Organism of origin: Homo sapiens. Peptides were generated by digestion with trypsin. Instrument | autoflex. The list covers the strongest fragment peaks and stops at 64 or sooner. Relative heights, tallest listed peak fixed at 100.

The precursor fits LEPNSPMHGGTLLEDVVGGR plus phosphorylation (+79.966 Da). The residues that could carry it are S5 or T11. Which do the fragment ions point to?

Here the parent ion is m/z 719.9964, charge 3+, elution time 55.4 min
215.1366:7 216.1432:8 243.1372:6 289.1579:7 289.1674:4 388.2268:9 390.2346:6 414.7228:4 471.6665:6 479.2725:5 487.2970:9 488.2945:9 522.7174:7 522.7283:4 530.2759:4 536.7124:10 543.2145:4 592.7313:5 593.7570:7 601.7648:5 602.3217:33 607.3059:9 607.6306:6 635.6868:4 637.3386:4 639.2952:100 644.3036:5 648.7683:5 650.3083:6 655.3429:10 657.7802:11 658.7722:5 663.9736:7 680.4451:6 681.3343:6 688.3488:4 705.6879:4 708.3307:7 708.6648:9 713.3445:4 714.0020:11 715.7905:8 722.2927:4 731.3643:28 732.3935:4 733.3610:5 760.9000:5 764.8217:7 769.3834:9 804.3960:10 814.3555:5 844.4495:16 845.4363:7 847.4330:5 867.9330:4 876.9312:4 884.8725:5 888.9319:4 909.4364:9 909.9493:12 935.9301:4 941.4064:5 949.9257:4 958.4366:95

The observation of y13²⁺ at 655.3429 and y15²⁺ at 769.3834 is consistent with S5 and inconsistent with T11. It sits on S5: LEPNS[+79.9663]PMHGGTLLEDVVGGR.

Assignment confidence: 0.99
Explained peaks: y3 at 289.1579, y4 at 388.2268, y5 at 487.2970, y6 at 602.3217, y7 at 731.3643, y8 at 844.4495, y9²⁺ at 479.2725, y13²⁺ at 655.3429, y15²⁺ at 769.3834, y18²⁺ at 958.4366, y18³⁺ at 639.2952, b2 at 243.1372, b12²⁺ at 657.7802, y7-H2O at 713.3445, y18-H3PO4²⁺ at 909.4364, y18-NH3²⁺ at 949.9257, b11-NH3²⁺ at 592.7313, b12-H2O²⁺ at 648.7683, a2 at 215.1366, precursor-H2O³⁺ at 714.0020